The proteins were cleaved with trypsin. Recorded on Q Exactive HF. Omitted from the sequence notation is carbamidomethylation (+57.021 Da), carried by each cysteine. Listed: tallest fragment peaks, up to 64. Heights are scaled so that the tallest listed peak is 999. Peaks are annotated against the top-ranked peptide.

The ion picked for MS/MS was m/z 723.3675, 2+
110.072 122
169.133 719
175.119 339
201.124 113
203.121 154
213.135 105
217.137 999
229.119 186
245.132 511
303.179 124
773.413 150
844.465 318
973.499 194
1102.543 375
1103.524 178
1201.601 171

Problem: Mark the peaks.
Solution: 175.119 -> y1+ | 303.179 -> y3+ | 773.413 -> y7+ | 844.465 -> y8+ | 973.499 -> y9+ | 1102.543 -> y10+ | 1201.601 -> y11+ | 245.132 -> b2+ | 217.137 -> a2+ | 201.124 -> VE-CO internal | 229.119 -> VE internal

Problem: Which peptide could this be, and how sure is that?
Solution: {"IMVEEAEVIEGAR": "confident"}